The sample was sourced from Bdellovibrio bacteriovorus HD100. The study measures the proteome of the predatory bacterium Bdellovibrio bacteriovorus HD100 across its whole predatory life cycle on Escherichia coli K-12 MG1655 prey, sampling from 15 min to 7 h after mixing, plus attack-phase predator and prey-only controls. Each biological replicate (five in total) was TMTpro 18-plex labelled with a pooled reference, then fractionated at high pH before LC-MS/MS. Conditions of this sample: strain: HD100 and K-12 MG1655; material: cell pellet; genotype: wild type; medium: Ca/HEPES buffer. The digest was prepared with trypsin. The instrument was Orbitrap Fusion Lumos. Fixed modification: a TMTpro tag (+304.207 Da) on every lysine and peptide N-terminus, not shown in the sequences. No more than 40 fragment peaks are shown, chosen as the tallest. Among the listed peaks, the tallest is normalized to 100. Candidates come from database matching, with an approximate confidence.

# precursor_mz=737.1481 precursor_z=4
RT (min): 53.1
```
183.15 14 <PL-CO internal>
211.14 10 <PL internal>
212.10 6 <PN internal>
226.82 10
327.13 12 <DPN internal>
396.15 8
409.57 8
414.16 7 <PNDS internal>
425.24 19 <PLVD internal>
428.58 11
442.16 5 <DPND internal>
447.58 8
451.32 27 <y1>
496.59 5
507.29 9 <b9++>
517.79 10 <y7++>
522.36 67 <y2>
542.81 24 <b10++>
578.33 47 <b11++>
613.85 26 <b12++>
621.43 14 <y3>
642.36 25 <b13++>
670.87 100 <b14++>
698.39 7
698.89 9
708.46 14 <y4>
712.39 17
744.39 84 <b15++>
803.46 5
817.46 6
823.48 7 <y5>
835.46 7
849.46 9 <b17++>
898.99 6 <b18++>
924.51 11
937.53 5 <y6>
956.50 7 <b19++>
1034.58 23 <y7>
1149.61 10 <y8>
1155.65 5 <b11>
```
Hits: {"RGAAPAAGGAAAGGM(ox)PLVDPNDSVAK": "99%"}
Modified residues: oxidation on M15; Elemental formula: C113[13C]14H211N33[15N]4O40S; Theoretical neutral mass: 2944.5686 Da; Precursor error: -1.8 ppm; Explained intensity: 84%; Source protein: High-potential iron-sulfur protein (Bd1802, Q6MM43); Protein positions: 38-63; Taxon: Bdellovibrio bacteriovorus; Measured neutral mass: 2944.563 Da